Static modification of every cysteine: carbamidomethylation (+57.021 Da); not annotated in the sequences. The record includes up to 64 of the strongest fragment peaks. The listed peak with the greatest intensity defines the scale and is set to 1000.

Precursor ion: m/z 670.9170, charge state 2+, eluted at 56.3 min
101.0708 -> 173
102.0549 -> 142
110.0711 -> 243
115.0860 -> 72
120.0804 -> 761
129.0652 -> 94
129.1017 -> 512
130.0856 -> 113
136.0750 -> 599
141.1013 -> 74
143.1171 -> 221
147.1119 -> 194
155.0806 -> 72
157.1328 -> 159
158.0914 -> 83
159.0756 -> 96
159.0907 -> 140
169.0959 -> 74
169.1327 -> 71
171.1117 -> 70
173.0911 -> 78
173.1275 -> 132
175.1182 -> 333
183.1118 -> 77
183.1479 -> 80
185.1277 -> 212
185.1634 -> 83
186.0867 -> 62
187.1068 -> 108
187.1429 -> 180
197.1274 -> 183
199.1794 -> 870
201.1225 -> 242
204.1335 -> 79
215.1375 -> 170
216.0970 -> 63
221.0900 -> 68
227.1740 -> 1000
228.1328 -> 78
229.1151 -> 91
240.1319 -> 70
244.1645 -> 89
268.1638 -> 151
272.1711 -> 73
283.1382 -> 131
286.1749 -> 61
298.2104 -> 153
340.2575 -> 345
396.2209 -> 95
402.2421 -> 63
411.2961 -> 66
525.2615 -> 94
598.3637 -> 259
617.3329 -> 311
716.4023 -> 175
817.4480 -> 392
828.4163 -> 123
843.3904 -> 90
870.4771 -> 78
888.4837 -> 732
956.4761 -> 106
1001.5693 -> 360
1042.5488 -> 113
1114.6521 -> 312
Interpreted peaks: {"175.1182": "y(1) +R", "402.2421": "y(4) +GGL", "617.3329": "y(6) +SQ", "716.4023": "y(7) +V", "817.4480": "y(8) +T", "888.4837": "y(9) +A", "1001.5693": "y(10) +I", "1114.6521": "y(11) +L", "227.1740": "b(2) +LI", "340.2575": "b(3) +L", "158.0914": "y(1)-NH3", "870.4771": "y(9)-H2O", "199.1794": "a(2)", "143.1171": "GL-CO internal", "155.0806": "AT-H2O internal", "157.1328": "IA-CO internal", "169.0959": "VS-H2O internal", "171.1117": "GL internal", "173.0911": "AT internal", "173.1275": "TV-CO internal", "183.1118": "TV-H2O internal", "185.1277": "IA internal", "186.0867": "QG internal", "187.1068": "VS internal", "201.1225": "TV internal", "216.0970": "SQ internal", "228.1328": "GGL internal", "268.1638": "IAT-H2O internal", "286.1749": "IAT internal", "298.2104": "LIA internal", "411.2961": "ILIA internal", "101.0708": "imm. Q"}
Assignment: LILIATVSQGGLR (prob. 0.99)
Modified residues: none; Chemical formula: C60H109N17O17; Share of listed intensity explained: 58%; Backbone bonds with an ion: 8 of 12; From protein: Uncharacterized protein (PTTT1_LOCUS38925, A0A8J9SSS8); Species: Phaeodactylum tricornutum

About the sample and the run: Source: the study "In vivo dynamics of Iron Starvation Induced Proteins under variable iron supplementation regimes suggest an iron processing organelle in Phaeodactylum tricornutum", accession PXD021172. Species sampled: Phaeodactylum tricornutum. The study follows the in vivo localisation of fluorescently tagged iron starvation induced proteins in the diatom Phaeodactylum tricornutum under different iron sources and iron status. A global proteomic analysis compared iron-deficient cells with iron-deficient cells exposed to the siderophore-analogue gallium-desferrichrome (Ga(III)-DFCH) to identify cellular responses to siderophores. Experimental condition: material: cells. Digestion protease: trypsin. The data come from Q Exactive Plus.